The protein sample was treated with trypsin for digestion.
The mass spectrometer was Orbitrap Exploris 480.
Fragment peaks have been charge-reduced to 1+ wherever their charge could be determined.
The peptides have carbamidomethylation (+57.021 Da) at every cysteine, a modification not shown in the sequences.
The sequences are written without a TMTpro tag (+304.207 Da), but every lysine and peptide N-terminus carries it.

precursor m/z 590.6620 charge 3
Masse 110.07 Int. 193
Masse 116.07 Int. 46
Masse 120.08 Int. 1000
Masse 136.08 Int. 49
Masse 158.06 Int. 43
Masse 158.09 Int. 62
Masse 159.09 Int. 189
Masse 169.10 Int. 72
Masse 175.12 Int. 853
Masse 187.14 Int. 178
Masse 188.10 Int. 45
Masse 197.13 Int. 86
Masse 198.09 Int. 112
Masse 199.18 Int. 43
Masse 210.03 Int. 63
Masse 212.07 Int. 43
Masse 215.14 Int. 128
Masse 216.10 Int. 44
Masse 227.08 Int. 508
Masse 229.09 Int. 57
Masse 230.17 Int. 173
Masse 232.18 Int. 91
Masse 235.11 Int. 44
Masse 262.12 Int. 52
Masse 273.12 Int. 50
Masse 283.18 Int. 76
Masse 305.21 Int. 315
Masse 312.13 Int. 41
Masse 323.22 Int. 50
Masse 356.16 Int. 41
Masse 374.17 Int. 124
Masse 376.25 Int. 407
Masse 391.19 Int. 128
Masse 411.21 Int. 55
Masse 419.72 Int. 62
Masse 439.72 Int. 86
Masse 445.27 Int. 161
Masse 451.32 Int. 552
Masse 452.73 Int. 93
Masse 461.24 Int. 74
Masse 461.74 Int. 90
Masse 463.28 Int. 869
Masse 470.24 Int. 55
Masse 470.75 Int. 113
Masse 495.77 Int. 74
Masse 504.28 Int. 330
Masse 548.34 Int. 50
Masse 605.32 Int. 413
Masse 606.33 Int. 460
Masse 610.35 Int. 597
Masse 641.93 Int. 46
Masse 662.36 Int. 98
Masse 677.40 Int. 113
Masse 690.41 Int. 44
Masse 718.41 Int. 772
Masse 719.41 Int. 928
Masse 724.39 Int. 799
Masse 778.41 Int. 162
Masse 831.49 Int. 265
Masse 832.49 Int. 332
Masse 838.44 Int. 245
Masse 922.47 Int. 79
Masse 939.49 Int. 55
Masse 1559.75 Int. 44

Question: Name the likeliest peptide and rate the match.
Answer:
1. ASFNNTIITITDR	0.99

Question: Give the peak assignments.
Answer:
120.08 → Imm-F
158.09 → y1-NH3+
175.12 → y1+
187.14 → internal TI-CO
188.10 → internal NT-CO
197.13 → internal TI-H2O
198.09 → internal NT-H2O
215.14 → internal TI
216.10 → internal NT
229.09 → internal NN
235.11 → internal SF
262.12 → internal FN
273.12 → y2-NH3+
305.21 → cleaved tag
374.17 → y3-NH3+
376.25 → b1+
391.19 → y3+
445.27 → b2-H2O+
463.28 → b2+
504.28 → y4+
605.32 → y5+
610.35 → b3+
718.41 → y6+
724.39 → b4+
831.49 → y7+
838.44 → b5+
939.49 → b6+

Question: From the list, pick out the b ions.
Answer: b1, b2, b3, b4, b5 and b6.